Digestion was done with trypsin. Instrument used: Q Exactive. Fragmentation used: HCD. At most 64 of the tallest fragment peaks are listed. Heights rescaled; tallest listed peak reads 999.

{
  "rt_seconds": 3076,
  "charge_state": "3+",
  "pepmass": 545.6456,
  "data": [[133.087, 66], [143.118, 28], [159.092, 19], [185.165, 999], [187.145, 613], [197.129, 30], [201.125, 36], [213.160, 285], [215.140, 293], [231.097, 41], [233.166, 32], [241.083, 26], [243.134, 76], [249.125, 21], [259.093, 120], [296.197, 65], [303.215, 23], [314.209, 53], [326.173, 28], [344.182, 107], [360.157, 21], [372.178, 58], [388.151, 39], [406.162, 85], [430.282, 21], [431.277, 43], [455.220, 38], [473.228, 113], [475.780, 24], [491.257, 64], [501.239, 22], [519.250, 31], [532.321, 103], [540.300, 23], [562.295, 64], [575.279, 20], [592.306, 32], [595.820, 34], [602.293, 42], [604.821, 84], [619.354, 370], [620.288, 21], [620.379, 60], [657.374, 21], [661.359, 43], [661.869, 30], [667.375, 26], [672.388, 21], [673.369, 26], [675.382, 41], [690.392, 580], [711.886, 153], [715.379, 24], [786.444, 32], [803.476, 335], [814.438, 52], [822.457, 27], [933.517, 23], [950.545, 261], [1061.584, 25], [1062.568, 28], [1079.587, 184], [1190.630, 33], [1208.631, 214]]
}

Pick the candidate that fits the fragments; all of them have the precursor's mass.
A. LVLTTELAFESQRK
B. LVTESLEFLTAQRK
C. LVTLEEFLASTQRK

Answer: C

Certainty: 99%
Fragment annotation:
185.165	a2
187.145	internal TL-CO
197.129	internal TL-H2O
201.125	internal VT
213.160	b2
215.140	internal TL
231.097	internal EE-CO
241.083	internal EE-H2O
243.134	internal LE
259.093	internal EE
296.197	b3-H2O
303.215	y2
314.209	b3
326.173	internal TLE-H2O
344.182	internal TLE
372.178	internal LEE
388.151	internal EEF-H2O
406.162	internal EEF
431.277	y3
473.228	internal TLEE
475.780	y8²⁺
519.250	internal LEEF
532.321	y4
540.300	y9²⁺
604.821	y10²⁺
619.354	y5
661.359	y11²⁺
667.375	b6-H2O
672.388	y6-H2O
673.369	y6-NH3
690.392	y6
711.886	y12²⁺
786.444	y7-NH3
803.476	y7
814.438	b7-H2O
933.517	y8-NH3
950.545	y8
1061.584	y9-H2O
1062.568	y9-NH3
1079.587	y9
1190.630	y10-H2O
1208.631	y10